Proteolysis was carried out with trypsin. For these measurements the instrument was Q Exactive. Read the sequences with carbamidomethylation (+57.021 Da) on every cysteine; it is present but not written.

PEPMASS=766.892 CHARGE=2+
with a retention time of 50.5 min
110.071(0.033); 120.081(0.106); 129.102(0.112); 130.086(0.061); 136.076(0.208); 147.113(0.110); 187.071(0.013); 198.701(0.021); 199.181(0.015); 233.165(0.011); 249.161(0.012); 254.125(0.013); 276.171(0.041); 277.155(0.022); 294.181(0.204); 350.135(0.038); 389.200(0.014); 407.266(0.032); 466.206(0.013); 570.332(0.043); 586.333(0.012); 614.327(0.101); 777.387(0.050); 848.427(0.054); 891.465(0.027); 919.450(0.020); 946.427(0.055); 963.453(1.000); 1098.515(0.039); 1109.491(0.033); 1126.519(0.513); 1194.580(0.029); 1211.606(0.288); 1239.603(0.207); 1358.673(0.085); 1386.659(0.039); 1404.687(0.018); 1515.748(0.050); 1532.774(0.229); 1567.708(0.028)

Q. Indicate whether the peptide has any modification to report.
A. Nope.

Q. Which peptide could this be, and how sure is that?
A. NRETIYADYIFK
Confidence: near certain, 99%

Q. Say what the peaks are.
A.
120.081 → immonium F
129.102 → y1-H2O+
130.086 → y1-NH3+
136.076 → immonium Y
147.113 → y1+
187.071 → int. AD
254.125 → b2-NH3+
276.171 → y2-H2O+
277.155 → y2-NH3+
294.181 → y2+
350.135 → int. YAD
389.200 → b6++
407.266 → y3+
570.332 → y4+
586.333 → a5+
614.327 → b5+
777.387 → b6+
848.427 → b7+
919.450 → y7+
946.427 → b8-NH3+
963.453 → b8+
1109.491 → b9-NH3+
1126.519 → b9+
1211.606 → a10+
1239.603 → b10+
1358.673 → a11+
1386.659 → b11+
1532.774 → precursor+

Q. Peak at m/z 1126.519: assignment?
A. m/z 1126.519 = b9+; the first 9 residues (NRETIYADY), charge 1+.

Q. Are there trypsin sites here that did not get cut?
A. Yes: after R2 (1 in all).

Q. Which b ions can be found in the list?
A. b5, b6, b7, b8, b9, b10 and b11.